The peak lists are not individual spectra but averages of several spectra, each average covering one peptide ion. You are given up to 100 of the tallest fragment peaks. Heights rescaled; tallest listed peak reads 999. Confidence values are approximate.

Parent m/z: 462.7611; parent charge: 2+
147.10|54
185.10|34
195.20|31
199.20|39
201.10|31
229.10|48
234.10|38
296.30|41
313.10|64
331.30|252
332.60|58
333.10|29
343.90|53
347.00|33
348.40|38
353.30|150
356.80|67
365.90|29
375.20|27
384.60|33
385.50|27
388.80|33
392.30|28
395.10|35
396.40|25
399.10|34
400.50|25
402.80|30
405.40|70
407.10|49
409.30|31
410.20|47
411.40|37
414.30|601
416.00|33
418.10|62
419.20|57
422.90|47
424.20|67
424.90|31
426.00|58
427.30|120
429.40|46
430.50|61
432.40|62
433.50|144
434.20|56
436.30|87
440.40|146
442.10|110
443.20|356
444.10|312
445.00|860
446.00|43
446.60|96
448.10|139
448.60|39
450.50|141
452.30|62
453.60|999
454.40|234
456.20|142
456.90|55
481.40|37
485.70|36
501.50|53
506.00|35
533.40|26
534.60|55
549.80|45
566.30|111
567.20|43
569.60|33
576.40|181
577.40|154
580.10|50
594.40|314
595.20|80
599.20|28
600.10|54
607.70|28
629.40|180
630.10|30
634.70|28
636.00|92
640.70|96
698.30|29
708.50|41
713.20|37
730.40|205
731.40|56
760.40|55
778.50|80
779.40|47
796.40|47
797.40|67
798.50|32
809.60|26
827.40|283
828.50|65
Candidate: PPTGAGLPSK
Chance of being right: 0.99
Mods: none
Chemical formula: C41H69N11O13
Share of listed intensity explained: 40%
Taxon: Schizosaccharomyces pombe
Stretches of unproven order: none
Peak annotations: y_1 (147.10) | b_2 (195.20) | y_2 (234.10) | b_3 (296.30) | y_3 (331.30) | b_4 (353.30) | y_9++ (414.30) | b_5 (424.20) | y_4-NH3 (427.30) | prec-H2O++ (453.60) | b_6 (481.40) | b_7-H2O (576.40) | b_7 (594.40) | y_7 (629.40) | y_8 (730.40) | y_8 iso1 (731.40) | b_9-H2O (760.40) | b_9 (778.50) | b_9 iso1 (779.40) | y_9 (827.40) | y_9 iso1 (828.50)

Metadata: The sample material stems from Schizosaccharomyces pombe. Fragmentation was done with CID. Fragments were measured at unit resolution, so match them within 0.5 m/z.